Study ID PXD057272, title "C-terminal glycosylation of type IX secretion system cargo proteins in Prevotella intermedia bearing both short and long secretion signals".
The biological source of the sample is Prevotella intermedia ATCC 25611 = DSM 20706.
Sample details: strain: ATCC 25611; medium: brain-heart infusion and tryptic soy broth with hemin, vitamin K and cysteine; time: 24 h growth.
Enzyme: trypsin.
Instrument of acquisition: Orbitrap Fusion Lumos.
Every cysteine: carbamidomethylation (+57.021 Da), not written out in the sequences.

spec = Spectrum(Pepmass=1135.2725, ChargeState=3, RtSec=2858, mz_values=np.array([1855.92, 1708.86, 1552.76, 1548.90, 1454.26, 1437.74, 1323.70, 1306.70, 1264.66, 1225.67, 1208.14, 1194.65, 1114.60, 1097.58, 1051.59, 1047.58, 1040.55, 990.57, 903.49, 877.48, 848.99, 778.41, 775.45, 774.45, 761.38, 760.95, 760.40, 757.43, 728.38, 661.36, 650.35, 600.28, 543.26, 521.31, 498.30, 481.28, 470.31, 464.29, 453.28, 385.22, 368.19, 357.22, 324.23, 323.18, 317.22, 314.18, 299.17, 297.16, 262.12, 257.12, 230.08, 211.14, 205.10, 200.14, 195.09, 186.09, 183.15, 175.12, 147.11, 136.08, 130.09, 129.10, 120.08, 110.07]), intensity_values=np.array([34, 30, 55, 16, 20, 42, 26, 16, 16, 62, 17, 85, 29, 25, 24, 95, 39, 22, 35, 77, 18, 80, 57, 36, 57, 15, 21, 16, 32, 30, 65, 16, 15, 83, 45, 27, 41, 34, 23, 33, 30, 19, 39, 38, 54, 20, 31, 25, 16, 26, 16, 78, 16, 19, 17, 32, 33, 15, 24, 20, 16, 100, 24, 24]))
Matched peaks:
y1 +K 147.11
y3 +GL 317.22
y4 +F 464.29
y5 +G 521.31
y6 +E 650.35
y7 +Q 778.41
y8 +V 877.48
y9 +L 990.57
y10 +G 1047.58
y11 +F 1194.65
y12 +E 1323.70
y13 +N 1437.74
y14 +D 1552.76
y16 +GV 1708.86
y17 +F 1855.92
b2 +KA 200.14
b3 +N 314.18
b4 +A 385.22
b5 +I 498.30
b6 +Y 661.36
b7 +L 774.45
b8 +E 903.49
b9 +H 1040.55
b10 +G 1097.58
b11 +K 1225.67
b14 +PLI 1548.90
y1-H2O 129.10
y1-NH3 130.09
y7-H2O 760.40
y7-NH3 761.38
b3-NH3 297.16
b4-NH3 368.19
b5-NH3 481.28
a4 357.22
a5 470.31
internal PL-CO 183.15
internal AN 186.09
internal HG 195.09
internal FG 205.10
internal PL 211.14
internal DN 230.08
internal ANA 257.12
internal GFG 262.12
internal NAI 299.17
internal HGK 323.18
internal PLI 324.23
internal YLEH 543.26
imm H 110.07
imm F 120.08
imm Y 136.08
Proposed sequence: KANAIYLEHGKPLIFGVDNEFGLVQEGFGLK
Confidence: 99%
Modifications: none
Theoretical neutral mass: 3402.7976 Da
Precursor mass error: -0.6 ppm
Intensity explained: 86%
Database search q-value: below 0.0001
Observed mass: 3402.796 Da
Order not fixed by the main ion series: K1-A2, P12-I14, G16-V17, G29-L30